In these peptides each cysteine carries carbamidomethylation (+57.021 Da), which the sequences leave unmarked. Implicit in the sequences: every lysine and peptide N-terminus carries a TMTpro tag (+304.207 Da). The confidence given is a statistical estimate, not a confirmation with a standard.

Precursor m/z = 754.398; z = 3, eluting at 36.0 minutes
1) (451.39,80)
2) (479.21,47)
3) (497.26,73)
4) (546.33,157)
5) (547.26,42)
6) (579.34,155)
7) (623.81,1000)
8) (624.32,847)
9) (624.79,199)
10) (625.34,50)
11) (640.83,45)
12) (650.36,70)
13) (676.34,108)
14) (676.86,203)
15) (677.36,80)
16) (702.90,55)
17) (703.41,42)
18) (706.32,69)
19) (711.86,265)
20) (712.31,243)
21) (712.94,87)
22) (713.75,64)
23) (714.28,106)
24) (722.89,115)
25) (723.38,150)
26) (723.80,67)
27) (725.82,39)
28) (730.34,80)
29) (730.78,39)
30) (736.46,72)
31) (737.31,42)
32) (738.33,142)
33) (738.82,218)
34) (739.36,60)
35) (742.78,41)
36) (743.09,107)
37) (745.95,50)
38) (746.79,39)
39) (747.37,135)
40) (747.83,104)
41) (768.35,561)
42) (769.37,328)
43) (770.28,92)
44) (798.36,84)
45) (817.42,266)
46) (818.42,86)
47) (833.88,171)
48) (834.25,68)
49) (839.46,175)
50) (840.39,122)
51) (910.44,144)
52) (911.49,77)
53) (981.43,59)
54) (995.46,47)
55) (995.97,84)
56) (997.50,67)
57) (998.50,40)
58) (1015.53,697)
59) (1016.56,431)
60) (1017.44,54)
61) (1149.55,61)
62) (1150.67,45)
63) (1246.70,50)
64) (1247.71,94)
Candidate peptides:
1. GPSPSSPTPPAAAAPAEQAPR [fairly high]
Modified residues: only the fixed ones
Share of listed intensity explained: 56%
Protein: Glucocorticoid-induced transcript 1 protein (GLCCI1, Q86VQ1)
Protein positions: 103-123
Organism: Homo sapiens
Stretches of unproven order: G1-S3, P4-S5, P7-T8, P10-A11, P15-A19, P20-R21
Interpreted peaks: 546.33 -> b3, 547.26 -> b3 M+1, 623.81 -> y13^2, 640.83 -> b11^2, 676.34 -> b12^2, 702.90 -> b13-H2O^2, 711.86 -> b13^2, 722.89 -> y15^2, 730.34 -> b5, 747.37 -> b14^2, 768.35 -> y7, 769.37 -> y7 M+1, 817.42 -> b6, 818.42 -> b6 M+1, 839.46 -> y8, 840.39 -> y8 M+1, 910.44 -> y9, 911.49 -> y9 M+1, 981.43 -> y10, 995.97 -> b19^2, 997.50 -> b8-H2O, 998.50 -> b8-H2O M+1, 1015.53 -> b8, 1016.56 -> b8 M+1, 1149.55 -> y12, 1150.67 -> y12 M+1, 1246.70 -> y13

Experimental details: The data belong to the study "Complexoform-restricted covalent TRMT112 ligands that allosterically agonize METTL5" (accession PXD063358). Sampled organism(s): Homo sapiens. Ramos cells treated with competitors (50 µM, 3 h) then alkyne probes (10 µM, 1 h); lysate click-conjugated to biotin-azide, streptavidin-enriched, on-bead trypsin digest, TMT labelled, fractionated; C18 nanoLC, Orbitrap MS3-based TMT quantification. Proteins were proteolysed with trypsin. Fragmentation | CID. Fragment m/z values are accurate only to about 0.5.